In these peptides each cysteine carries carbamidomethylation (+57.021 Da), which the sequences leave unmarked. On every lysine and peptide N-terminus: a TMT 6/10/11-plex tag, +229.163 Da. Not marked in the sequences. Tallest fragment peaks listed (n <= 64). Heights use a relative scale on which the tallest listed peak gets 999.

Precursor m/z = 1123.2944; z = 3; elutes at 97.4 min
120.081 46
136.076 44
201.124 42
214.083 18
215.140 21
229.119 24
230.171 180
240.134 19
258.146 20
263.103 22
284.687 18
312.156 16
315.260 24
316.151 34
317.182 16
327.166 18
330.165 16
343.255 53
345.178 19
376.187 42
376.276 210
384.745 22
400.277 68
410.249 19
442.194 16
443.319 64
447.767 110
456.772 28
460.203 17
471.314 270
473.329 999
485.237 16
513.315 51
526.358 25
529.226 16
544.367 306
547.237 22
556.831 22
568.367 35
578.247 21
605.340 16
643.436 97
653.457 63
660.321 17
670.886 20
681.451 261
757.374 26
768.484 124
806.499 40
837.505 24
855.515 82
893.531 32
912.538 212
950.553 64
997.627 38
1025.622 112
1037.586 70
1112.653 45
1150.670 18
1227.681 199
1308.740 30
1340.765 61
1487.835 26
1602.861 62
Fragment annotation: imm. F = 120.08, imm. Y = 136.08, IS internal = 201.12, LT internal = 215.14, DL internal = 229.12, tag ion = 230.17, SGL-H2O internal = 240.13, SGL internal = 258.15, FD internal = 263.10, DLT-H2O internal = 312.16, a1 = 315.26, LSD internal = 316.15, DLT internal = 330.17, b1 = 343.26, ISSG internal = 345.18, DLF internal = 376.19, y1 = 376.28, b2 = 400.28, a3 = 443.32, b3 = 471.31, y2 = 473.33, y3-H2O = 526.36, y3 = 544.37, b4 = 568.37, y4 = 643.44, a5 = 653.46, b5 = 681.45, b6 = 768.48, y5 = 806.50, b7-H2O = 837.51, b7 = 855.52, y6 = 893.53, b8 = 912.54, y7 = 950.55, a9 = 997.63, b9 = 1025.62, y8 = 1037.59, b10 = 1112.65, y9 = 1150.67, b11 = 1227.68, y11 = 1308.74, b12 = 1340.77, b13 = 1487.84, b14 = 1602.86
Suggested sequence: LGAPISSGLSDLFDLTSGVGTLSGSYVAPK
Conf.: 0.99
Runners-up: none in contention
PTMs: only the fixed ones
Elemental formula: C146[13C]8H249N33[15N]2O48
Bond coverage: 24 of 29
Protein: AP-1 complex subunit beta-1 (Ap1b1, O35643)
Residues: 688-717
Species: Mus musculus
Neutral mass: 3366.861 Da

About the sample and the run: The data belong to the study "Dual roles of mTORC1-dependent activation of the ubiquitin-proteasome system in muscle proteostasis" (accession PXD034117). The sample material stems from Mus musculus. Sample details: material: skeletal muscle. The proteins were cleaved with trypsin. Instrument of acquisition: Q Exactive HF.